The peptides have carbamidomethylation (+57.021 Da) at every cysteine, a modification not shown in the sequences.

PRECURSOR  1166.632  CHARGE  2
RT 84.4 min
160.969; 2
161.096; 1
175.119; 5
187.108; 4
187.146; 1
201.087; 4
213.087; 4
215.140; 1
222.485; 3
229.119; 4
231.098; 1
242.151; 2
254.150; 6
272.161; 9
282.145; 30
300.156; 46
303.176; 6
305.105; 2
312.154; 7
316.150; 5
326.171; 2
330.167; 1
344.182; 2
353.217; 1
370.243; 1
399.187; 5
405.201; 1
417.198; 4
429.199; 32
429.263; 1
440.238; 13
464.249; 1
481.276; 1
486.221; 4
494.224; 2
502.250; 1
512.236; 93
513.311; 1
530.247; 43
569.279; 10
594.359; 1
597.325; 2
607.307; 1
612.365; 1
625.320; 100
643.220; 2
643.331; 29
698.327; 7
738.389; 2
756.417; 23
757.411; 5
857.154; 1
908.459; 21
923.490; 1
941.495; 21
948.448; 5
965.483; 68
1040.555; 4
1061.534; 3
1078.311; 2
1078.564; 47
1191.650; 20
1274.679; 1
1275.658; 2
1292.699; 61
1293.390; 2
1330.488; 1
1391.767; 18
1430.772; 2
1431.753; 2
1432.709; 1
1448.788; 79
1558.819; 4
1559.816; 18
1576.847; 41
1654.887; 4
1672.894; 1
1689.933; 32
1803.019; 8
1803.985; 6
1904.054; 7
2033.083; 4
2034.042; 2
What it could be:
#1 (+42.01)-ASVETLLQGVTILGPIEEHQR, 99%
Share of listed intensity explained: 93%
Cleavages seen: 18 of 20
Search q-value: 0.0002
Protein match: Malate synthase (SMACR_05223, A0A8S8ZTF3)
Protein positions: 2-22
Taxon: Sordaria macrospora
Precursor neutral mass: 2331.249 Da
Ion assignments: y1 175.119, SV internal 187.108, TL-CO internal 187.146, b2 201.087, ET-H2O internal 213.087, TL internal 215.140, VE internal 229.119, ET internal 231.098, LQ internal 242.151, a3 272.161, b3-H2O 282.145, b3 300.156, y2 303.176, VET-H2O internal 312.154, SVE internal 316.150, ETL-H2O internal 326.171, VET internal 330.167, ETL internal 344.182, SVET internal 417.198, b4 429.199, y3 440.238, a5 502.250, b5-H2O 512.236, b5 530.247, y4 569.279, b6-H2O 625.320, b6 643.331, y5 698.327, b7 756.417, y7 908.459, b9-H2O 923.490, b9 941.495, y8-NH3 948.448, y8 965.483, b10 1040.555, y9-NH3 1061.534, y9 1078.564, y10 1191.650, y11-H2O 1274.679, y11 1292.699, y12 1391.767, y13-H2O 1430.772, y13-NH3 1431.753, y13 1448.788, y14-NH3 1559.816, y14 1576.847, y15-NH3 1672.894, y15 1689.933, y16 1803.019, y17 1904.054

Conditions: This sample is of Sordaria macrospora origin. Conditions of this sample: genotype: wild type; medium: SWG medium. Proteins were proteolysed with trypsin. Note that the data were acquired on Q Exactive HF with HCD fragmentation.